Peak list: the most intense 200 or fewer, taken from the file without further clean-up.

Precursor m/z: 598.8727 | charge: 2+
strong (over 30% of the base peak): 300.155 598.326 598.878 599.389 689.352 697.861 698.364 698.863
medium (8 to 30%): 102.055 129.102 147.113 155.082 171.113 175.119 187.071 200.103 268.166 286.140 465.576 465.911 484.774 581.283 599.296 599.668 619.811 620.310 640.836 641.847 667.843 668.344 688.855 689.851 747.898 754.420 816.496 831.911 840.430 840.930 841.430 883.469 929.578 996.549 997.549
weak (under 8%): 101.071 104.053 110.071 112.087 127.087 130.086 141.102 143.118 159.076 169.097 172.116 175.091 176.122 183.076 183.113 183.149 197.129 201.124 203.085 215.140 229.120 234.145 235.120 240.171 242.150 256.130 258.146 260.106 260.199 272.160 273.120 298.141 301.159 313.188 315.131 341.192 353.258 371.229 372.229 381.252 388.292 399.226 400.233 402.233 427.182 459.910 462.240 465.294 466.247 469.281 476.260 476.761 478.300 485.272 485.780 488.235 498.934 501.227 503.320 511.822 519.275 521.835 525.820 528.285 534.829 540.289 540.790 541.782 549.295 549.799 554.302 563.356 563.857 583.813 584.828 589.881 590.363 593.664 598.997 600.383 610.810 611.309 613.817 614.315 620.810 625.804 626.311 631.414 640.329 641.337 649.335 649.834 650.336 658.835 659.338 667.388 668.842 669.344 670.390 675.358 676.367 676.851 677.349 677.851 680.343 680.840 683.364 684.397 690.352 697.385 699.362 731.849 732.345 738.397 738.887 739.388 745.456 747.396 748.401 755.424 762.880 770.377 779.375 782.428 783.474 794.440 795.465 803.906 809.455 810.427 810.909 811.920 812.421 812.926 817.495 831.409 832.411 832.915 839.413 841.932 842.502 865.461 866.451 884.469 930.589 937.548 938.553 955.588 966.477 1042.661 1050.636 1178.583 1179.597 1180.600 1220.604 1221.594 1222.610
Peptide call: [Delta:H(2)C(2)]-AGILANKDKIK (25%)
Annotation:
155.08,b2
129.10,y1-H2O
816.50,y7
268.17,b3
929.58,y8
147.11,y1
745.46,y6
381.25,b4
130.09,y1-NH3
465.29,y8²⁺
809.46,b8
937.55,b9
817.50,y7+i
1050.64,b10
930.59,y8+i
260.20,y2
127.09,a2
240.17,a3
521.84,y9²⁺
590.36,precursor-NH3²⁺
388.29,y3
525.82,b10²⁺
503.32,y4
631.41,y5
1042.66,y9
469.28,b9²⁺
938.55,b9+i
353.26,a4

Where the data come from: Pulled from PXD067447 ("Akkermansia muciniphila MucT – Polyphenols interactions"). The analysed material came from Akkermansia muciniphila ATCC BAA-835. Recorded for this sample: strain: MucT (ATCC BAA-835); material: cells; medium: basal medium; treatment: vehicle control; time: 21 h. The protease used was trypsin. Tandem mass spectra were obtained on Orbitrap Exploris 480 by means of HCD fragmentation.